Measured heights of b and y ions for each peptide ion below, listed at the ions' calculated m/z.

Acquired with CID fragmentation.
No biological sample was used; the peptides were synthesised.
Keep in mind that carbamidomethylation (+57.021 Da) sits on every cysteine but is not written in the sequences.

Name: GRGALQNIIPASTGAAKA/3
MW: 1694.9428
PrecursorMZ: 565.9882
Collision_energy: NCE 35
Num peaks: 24
349.191 2 b7++
387.211 32 y9++
405.733 22 b8++
417.246 1 y5
443.753 7 y10++
462.275 100 b9++
510.801 1 b10++
518.293 1 y6
546.320 3 b11++
557.317 1 y12++
583.331 2 b6
589.836 1 b12++
605.325 2 y7
640.359 2 b13++
668.870 1 b14++
697.374 3 b7
704.389 2 b15++
739.907 12 b16++
741.917 1 y16++
773.415 72 y9
803.955 8 b17++
810.458 9 b8
886.499 9 y10
923.542 12 b9

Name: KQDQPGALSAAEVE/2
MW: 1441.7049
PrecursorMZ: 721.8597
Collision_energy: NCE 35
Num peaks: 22
247.129 9 y2
372.188 6 b3
376.171 3 y3
447.209 4 y4
498.759 1 b10++
500.246 34 b4
518.246 4 y5
534.278 5 b11++
597.299 2 b5
598.799 46 b12++
605.278 12 y6
648.333 100 b13++
654.321 2 b6
725.358 2 b7
838.442 29 b8
925.474 12 b9
943.473 44 y10
996.511 14 b10
1067.548 17 b11
1071.532 5 y11
1196.591 33 b12
1295.659 2 b13

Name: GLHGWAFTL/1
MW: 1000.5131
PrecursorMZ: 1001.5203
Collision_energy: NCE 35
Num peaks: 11
308.172 3 b3
365.193 5 b4
380.218 1 y3
551.273 32 b5
622.310 57 b6
637.334 2 y5
694.356 5 y6
769.378 100 b7
831.415 48 y7
870.426 82 b8
944.499 1 y8

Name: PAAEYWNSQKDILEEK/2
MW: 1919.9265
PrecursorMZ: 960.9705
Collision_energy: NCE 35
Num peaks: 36
276.155 7 y2
369.177 30 b4
405.198 16 y3
518.282 50 y4
532.240 34 b5
602.314 3 y10++
631.366 83 y5
645.791 13 b11++
695.354 8 y11++
702.333 10 b12++
718.320 39 b6
746.393 53 y6
758.875 5 b13++
776.886 52 y12++
823.396 28 b14++
832.362 41 b7
841.407 38 y13++
874.488 47 y7
876.926 85 y14++
887.918 15 b15++
912.444 31 y15++
919.394 12 b8
1002.547 19 y8
1047.453 19 b9
1089.579 68 y9
1175.548 23 b10
1203.622 100 y10
1290.575 72 b11
1389.701 93 y11
1403.659 63 b12
1516.743 47 b13
1552.764 46 y12
1645.786 44 b14
1681.807 6 y13
1752.844 2 y14
1774.828 7 b15

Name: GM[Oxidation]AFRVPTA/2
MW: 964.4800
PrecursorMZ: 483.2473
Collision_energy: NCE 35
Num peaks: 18
191.103 4 y2
205.064 22 b2
276.101 15 b3
288.155 74 y3
339.673 1 b6++
381.219 3 y7++
387.224 21 y4
388.200 31 b7++
423.170 8 b4
438.723 84 b8++
454.737 6 y8++
543.325 15 y5
579.271 20 b5
678.339 100 b6
690.393 33 y6
761.430 68 y7
775.392 1 b7
876.440 2 b8

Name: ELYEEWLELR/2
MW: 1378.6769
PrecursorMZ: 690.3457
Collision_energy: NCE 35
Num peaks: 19
243.134 7 b2
288.203 44 y2
406.197 4 b3
417.246 92 y3
423.229 4 y6++
487.751 2 y7++
530.330 86 y4
535.240 7 b4
569.282 38 y8++
625.824 2 y9++
664.282 14 b5
716.409 100 y5
845.452 70 y6
850.362 14 b6
963.446 21 b7
974.494 44 y7
1092.488 11 b8
1137.557 36 y8
1205.573 8 b9

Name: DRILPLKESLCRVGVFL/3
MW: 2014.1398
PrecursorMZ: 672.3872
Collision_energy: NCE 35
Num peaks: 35
272.135 3 b2
279.170 15 y2
298.182 4 b5++
385.219 3 b3
418.771 1 b7++
425.734 3 y7++
482.276 2 y8++
483.293 11 b8++
498.303 29 b4
525.792 2 y9++
526.809 6 b9++
534.329 2 y5
583.351 4 b10++
590.313 9 y10++
595.356 5 b5
654.361 20 y11++
663.366 24 b11++
690.430 9 y6
708.440 34 b6
710.903 2 y12++
741.417 11 b12++
759.429 4 y13++
790.951 16 b13++
815.971 3 y14++
819.461 19 b14++
836.535 13 b7
850.460 26 y7
868.996 100 b15++
872.513 2 y15++
942.530 25 b16++
963.544 10 y8
965.578 2 b8
1050.576 20 y9
1052.610 2 b9
1179.619 14 y10

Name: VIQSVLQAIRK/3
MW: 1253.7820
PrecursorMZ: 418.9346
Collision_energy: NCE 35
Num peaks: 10
213.160 32 b2
308.200 1 y5++
341.218 6 b3
364.742 5 y6++
457.793 46 y8++
487.335 3 y4
521.822 100 y9++
527.319 2 b5
554.846 3 b10++
578.364 25 y10++

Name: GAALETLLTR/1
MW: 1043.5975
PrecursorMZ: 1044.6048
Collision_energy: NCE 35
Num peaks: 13
313.187 2 b4
389.251 5 y3
442.230 4 b5
502.335 9 y4
543.277 9 b6
603.382 100 y5
656.361 14 b7
732.425 6 y6
769.445 9 b8
845.509 9 y7
870.493 7 b9
916.546 16 y8
987.583 6 y9

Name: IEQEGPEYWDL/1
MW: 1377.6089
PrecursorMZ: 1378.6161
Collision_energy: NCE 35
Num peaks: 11
557.257 2 b5
596.271 2 y4
783.352 12 b7
822.367 31 y6
879.388 46 y7
946.415 51 b8
1008.431 23 y8
1132.495 100 b9
1136.490 35 y9
1247.521 74 b10
1265.532 4 y10

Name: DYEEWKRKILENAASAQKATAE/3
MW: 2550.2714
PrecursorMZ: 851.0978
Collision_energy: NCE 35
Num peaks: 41
279.098 3 b2
320.145 2 y3
391.182 3 y4
408.140 3 b3
519.277 9 y5
537.183 5 b4
568.280 8 b8++
595.786 2 y12++
624.822 8 b9++
647.336 7 y6
652.328 1 y13++
681.364 25 b10++
718.373 14 y7
723.262 6 b5
745.886 49 b11++
772.918 29 y15++
802.907 60 b12++
805.405 26 y8
838.426 44 b13++
873.944 56 b14++
876.442 23 y9
915.016 6 y17++
917.460 30 b15++
947.479 9 y10
952.979 43 b16++
1007.458 12 b7
1017.008 100 b17++
1061.522 13 y11
1072.577 15 y19++
1081.055 42 b18++
1116.574 35 b19++
1135.553 2 b8
1137.098 5 y20++
1167.098 15 b20++
1190.565 6 y12
1202.616 13 b21++
1248.637 3 b9
1303.649 7 y13
1361.721 2 b10
1416.733 2 y14
1490.764 2 b11

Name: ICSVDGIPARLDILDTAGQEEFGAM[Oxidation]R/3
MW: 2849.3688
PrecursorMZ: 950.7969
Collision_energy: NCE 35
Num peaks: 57
274.122 1 b2
322.154 4 y2
361.154 2 b3
393.191 5 y3
450.213 18 y4
460.222 1 b4
492.216 2 y8++
535.277 2 b10++
575.249 7 b5
597.281 23 y5
606.769 3 y11++
632.271 4 b6
649.332 6 b12++
664.283 1 y12++
705.874 11 b13++
720.825 1 y13++
726.324 22 y6
745.355 14 b7
762.416 5 b14++
777.367 3 y14++
819.930 12 b15++
834.880 1 y15++
842.408 3 b8
855.367 30 y7
870.453 15 b16++
891.422 4 y16++
905.972 29 b17++
913.445 4 b9
934.483 7 b18++
969.473 2 y17++
983.425 11 y8
998.512 21 b19++
1004.991 3 y18++
1040.447 76 y9
1053.518 100 y19++
1063.033 27 b20++
1069.546 2 b10
1110.060 5 y20++
1111.484 19 y10
1127.555 28 b21++
1138.571 43 y21++
1182.630 5 b11
1196.084 34 y22++
1201.089 27 b22++
1212.531 15 y11
1229.600 10 b23++
1245.618 12 y23++
1265.118 12 b24++
1289.134 51 y24++
1297.657 4 b12
1327.558 13 y12
1338.636 3 b25++
1410.741 6 b13
1440.642 5 y13
1523.825 4 b14
1553.726 2 y14
1638.852 4 b15

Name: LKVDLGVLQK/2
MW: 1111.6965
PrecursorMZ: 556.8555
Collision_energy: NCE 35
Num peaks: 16
242.186 18 b2
275.171 2 y2
341.255 9 b3
388.255 6 y3
456.282 13 b4
487.324 3 y4
500.314 27 y9++
544.345 17 y5
569.366 5 b5
626.387 2 b6
657.429 22 y6
725.456 8 b7
772.456 37 y7
838.540 4 b8
871.525 100 y8
966.598 8 b9

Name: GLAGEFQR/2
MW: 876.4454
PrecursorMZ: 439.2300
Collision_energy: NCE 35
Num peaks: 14
171.113 37 b2
175.119 9 y1
242.150 24 b3
299.171 6 b4
303.178 8 y2
354.177 95 y6++
410.719 13 y7++
428.214 17 b5
450.246 36 y3
575.282 5 b6
579.289 15 y4
636.310 70 y5
703.341 9 b7
707.347 100 y6